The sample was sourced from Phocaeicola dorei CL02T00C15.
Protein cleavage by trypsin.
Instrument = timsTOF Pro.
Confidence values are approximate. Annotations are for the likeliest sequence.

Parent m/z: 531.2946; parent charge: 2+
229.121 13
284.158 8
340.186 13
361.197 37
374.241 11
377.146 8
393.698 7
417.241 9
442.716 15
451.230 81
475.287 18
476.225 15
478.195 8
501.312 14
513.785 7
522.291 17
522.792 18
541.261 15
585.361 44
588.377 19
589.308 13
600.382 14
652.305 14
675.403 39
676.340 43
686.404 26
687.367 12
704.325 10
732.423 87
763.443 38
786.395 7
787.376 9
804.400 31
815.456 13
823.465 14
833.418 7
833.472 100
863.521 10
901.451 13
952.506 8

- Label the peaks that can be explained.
  374.241 = y3, 475.287 = y4, 588.377 = y5, 675.403 = y6, 732.423 = y7, 833.472 = y8, 417.241 = y8^2, 229.121 = b2, 815.456 = y8-H2O, 522.291 = prec-H2O^2, 522.792 = prec-NH3^2

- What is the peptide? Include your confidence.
  DLTGSITNIK
Confidence in the match: near certain, 99%

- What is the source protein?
  TonB-dependent receptor (F2Z07_03435, A0A6L3IW14), residues 128 to 137; the same sequence is also encoded elsewhere (other genes: 10).

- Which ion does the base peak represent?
  Peak m/z 833.472 -> y8: the last 8 residues (TGSITNIK), charge 1+.

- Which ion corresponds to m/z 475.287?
  Peak at m/z 475.287, assigned y4: the last 4 residues (TNIK), charge 1+.

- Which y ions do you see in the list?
  y3, y4, y5, y6, y7 and y8.